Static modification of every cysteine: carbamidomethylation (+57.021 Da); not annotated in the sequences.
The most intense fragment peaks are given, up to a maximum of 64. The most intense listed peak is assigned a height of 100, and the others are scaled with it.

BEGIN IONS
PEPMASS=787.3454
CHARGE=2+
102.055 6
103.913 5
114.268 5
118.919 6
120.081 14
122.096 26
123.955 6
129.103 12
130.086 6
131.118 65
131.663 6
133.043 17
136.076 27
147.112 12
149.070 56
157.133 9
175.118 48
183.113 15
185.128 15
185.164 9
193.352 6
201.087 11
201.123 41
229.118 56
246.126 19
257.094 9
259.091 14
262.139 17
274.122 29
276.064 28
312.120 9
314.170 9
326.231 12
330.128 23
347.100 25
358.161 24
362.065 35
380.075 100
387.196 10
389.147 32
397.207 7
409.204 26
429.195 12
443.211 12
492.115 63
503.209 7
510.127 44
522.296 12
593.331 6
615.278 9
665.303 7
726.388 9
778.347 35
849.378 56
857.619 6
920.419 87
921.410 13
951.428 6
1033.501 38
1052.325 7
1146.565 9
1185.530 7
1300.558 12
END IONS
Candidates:
1) LCDAYENDAIFDK, high, 99%
Modified residues: only the fixed ones; Theoretical neutral mass: 1572.6766 Da; Precursor error: -0.2 ppm; Bond coverage: 8 of 12; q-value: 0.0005; Protein match: Protein phosphatase PP2A regulatory subunit B (DASC09_053790, A0AAV5QU64); Residues whose order the peaks leave open: L1-C2, A4-Y5, E6-D8
Ions assigned:
147.112: y1
262.139: y2
409.204: y3
522.296: y4
593.331: y5
951.428: y8
1185.530: y10
1300.558: y11
274.122: b2
389.147: b3
129.103: y1-H2O
130.086: y1-NH3
246.126: a2
778.347: precursor-H2O^2
102.055: E immonium
120.081: F immonium
133.043: C(cam) immonium
136.076: Y immonium

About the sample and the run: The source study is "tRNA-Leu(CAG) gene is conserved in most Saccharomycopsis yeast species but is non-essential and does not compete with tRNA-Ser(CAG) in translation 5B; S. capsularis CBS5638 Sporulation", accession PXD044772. Sample organism: Saccharomycopsis capsularis. The study asks whether the conserved tRNA-Leu(CAG) gene in Saccharomycopsis yeasts causes CUG codons to be read as leucine as well as serine, especially during meiosis and sporulation. This dataset holds label-free proteomics of sporulating Saccharomycopsis capsularis CBS5638 cultures, processed either as column-fractionated peptides or as whole cell lysates. The aim is to detect which amino acid is found at CUG codon sites. The sample: strain: CBS5638; material: cells; treatment: sporulation; time: 24 days; medium: YM agar. Digestion was done with trypsin. Instrument used: Q Exactive. The peak lists were processed by MaxQuant, which moves fragments of known charge to their 1+ m/z.